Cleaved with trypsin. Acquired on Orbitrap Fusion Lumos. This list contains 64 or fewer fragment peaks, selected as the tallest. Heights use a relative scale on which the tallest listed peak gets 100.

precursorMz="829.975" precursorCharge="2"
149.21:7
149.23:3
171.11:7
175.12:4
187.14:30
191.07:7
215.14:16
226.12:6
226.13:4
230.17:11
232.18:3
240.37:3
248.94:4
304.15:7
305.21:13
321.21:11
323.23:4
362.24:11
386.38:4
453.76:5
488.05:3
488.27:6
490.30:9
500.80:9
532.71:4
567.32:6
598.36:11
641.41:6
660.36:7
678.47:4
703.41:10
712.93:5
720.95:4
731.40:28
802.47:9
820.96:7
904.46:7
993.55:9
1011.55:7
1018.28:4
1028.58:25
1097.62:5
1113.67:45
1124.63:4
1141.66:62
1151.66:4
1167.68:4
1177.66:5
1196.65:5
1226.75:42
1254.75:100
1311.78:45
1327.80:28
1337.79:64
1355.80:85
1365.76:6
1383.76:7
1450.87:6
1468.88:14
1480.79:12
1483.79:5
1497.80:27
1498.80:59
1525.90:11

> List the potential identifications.
- (+304.21)-GPRPQTSLLTLGD | high, 99%

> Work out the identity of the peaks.
171.11 internal LG, 187.14 internal LT-CO, 191.07 y2, 215.14 internal LT, 226.12 internal PQ, 304.15 y3, 305.21 tag ion, 362.24 b1, 598.36 b3-NH3, 820.96 precursor-H2O++, 1011.55 b7-NH3, 1028.58 b7, 1113.67 a8, 1124.63 b8-NH3, 1141.66 b8, 1226.75 a9, 1254.75 b9, 1327.80 a10, 1337.79 b10-H2O, 1355.80 b10, 1450.87 b11-H2O, 1468.88 b11, 1525.90 b12

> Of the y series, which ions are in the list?
y2 and y3.

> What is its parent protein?
Gag-Pol polyprotein (gag-pro-pol, G4V4Z1), residues 524 to 536 (other genes whose proteins hold it: 1).

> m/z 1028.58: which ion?
m/z 1028.58 = b7; the first 7 residues (GPRPQTS), charge 1+.